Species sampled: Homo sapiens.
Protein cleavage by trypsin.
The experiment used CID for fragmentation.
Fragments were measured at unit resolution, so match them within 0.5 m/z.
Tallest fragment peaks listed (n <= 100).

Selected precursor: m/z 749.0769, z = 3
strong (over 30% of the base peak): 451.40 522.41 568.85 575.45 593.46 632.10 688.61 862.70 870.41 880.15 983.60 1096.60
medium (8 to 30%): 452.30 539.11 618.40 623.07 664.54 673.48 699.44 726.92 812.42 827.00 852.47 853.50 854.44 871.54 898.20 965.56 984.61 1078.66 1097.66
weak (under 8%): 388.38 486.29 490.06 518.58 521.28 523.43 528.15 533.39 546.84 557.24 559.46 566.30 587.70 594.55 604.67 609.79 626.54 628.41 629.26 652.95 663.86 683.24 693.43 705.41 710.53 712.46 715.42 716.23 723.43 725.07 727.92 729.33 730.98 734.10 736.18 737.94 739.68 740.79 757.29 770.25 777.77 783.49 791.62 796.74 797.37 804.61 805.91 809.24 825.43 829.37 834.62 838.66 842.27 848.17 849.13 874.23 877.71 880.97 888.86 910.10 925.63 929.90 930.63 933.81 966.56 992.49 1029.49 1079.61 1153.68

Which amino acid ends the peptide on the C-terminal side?
Lysine [K].

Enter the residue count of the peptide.
20 residues.

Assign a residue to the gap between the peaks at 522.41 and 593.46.
A residue mass of 71.04, that of alanine (A), matches the observed gap of 71.05.

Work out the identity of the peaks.
| m/z | ion |
|---|---|
| 451.40 | y1 +K[TMTpro] |
| 522.41 | y2 +A |
| 593.46 | y3 +A |
| 664.54 | y4 +A |
| 834.62 | y6 +GL |
| 546.84 | y10^2+ |
| 632.10 | y12^2+ +IG |
| 688.61 | y13^2+ +I |
| 757.29 | b6 |
| 870.41 | b7 +I |
| 983.60 | b8 +I |
| 1096.60 | b9 +I |
| 1153.68 | b10 +G |
| 827.00 | b17^2+ |
| 862.70 | b18^2+ +A |
| 898.20 | b19^2+ +A |
| 623.07 | y12-18^2+ |
| 852.47 | b7-18 |
| 965.56 | b8-18 |
| 1078.66 | b9-18 |
| 575.45 | y11^2+ or y3-18 |
| 452.30 | y1 isotope |
| 523.43 | y2 isotope |
| 594.55 | y3 isotope |
| 853.50 | b7-18 isotope |
| 871.54 | b7 isotope |
| 966.56 | b8-18 isotope |
| 984.61 | b8 isotope |
| 1097.66 | b9 isotope |

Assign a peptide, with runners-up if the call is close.
1. SYDYDLIIIGGGSGGLAAAK[TMTpro] - 99%

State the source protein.
Thioredoxin reductase 1, cytoplasmic (TXNRD1, Q16881), residues 160 to 179.

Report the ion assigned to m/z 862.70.
m/z 862.70 is assigned as b18^2+, that is, the first 18 residues (SYDYDLIIIGGGSGGLAA), charge 2+.

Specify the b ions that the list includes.
b6, b7, b8, b9, b10, b17, b18 and b19.

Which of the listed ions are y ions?
y1, y2, y3, y4, y6, y10, y12 and y13.